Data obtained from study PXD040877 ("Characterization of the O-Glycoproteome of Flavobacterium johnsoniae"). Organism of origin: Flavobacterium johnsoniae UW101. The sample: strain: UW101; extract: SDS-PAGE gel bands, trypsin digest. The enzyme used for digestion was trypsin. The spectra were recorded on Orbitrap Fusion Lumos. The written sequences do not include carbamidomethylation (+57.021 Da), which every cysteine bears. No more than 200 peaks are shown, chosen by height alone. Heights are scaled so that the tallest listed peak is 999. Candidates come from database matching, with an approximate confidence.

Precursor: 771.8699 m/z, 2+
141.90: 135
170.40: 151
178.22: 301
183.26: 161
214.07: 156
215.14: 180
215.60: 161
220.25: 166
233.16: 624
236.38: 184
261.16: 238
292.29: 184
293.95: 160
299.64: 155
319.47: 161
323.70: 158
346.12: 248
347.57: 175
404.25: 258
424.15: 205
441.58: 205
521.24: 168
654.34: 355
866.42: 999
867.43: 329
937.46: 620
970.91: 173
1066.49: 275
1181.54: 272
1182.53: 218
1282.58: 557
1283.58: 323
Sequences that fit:
- LFTDEAPDSYKEK, probability 0.99
Share of listed intensity explained: 52%
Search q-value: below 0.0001
Taxon: Flavobacterium johnsoniae
Neutral mass: 1541.725 Da
Labelled peaks: 233.16: a2; 261.16: b2; 346.12: int TDE; 404.25: y3; 866.42: y7; 867.43: y7 13C; 937.46: y8; 1181.54: y10; 1282.58: y11; 1283.58: y11 13C